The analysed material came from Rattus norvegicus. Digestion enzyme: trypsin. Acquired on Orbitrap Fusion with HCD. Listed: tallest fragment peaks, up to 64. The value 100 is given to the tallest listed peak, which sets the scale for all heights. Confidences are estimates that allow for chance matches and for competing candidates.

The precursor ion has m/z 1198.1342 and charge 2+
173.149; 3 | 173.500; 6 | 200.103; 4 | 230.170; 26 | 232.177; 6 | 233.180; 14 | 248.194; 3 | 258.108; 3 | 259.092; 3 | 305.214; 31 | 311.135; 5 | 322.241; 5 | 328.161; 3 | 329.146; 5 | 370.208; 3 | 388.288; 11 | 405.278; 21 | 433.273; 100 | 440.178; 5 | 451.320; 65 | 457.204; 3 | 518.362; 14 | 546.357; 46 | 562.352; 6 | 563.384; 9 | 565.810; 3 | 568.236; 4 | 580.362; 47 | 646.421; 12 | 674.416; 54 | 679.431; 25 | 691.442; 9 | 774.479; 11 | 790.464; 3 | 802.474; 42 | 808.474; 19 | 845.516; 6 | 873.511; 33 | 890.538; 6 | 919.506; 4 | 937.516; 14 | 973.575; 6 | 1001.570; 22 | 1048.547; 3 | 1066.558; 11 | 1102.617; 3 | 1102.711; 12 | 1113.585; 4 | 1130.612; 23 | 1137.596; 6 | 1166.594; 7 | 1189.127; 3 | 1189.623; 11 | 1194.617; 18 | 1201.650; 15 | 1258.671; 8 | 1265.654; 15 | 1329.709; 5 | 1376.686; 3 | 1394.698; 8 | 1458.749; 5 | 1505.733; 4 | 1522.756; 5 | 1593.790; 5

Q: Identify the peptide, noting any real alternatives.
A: [+304.2071]-QLQQAQEAGAEEEVEK[+304.2071]
Confidence in the match: confident, 99%
Other possibilities: none

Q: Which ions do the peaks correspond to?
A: 433.273 b1, 451.320 y1, 674.416 b3, 580.362 y2, 546.357 b2, 802.474 b4, 873.511 b5, 305.214 intact tag, 679.431 y3, 1130.612 b7, 1001.570 b6, 405.278 a1, 808.474 y4, 1194.617 y8, 1201.650 b8, 1265.654 y9, 937.516 y5, 518.362 a2, 646.421 a3, 774.479 a4, 1066.558 y6, 1189.623 precursor-NH3++, 1394.698 y10, 1258.671 b9, 562.352 y2-H2O, 845.516 a5, 973.575 a6, 1137.596 y7, 311.135 int AQE-H2O, 329.146 int AQE, 1329.709 b10, 1458.749 b11, 1522.756 y11, 1593.790 y12, 1505.733 y11-NH3, 919.506 y5-H2O, 200.103 int QA, 1113.585 b7-NH3, 1102.617 a7, 328.161 int QQA, 258.108 int QE, 790.464 y4-H2O, 1376.686 y10-H2O, 370.208 int LQQ, 1189.127 precursor-H2O++, 259.092 int EE, 1048.547 y6-H2O, 457.204 int QAQE

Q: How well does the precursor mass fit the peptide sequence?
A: Calculated m/z: 1198.1335; error: +0.6 ppm.

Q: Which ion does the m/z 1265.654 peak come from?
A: Identity of m/z 1265.654: y9 - the last 9 residues (AGAEEEVEK), charge 1+.

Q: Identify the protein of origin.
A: Flap endonuclease 1 (Fen1, Q5XIP6), residues 110 to 125.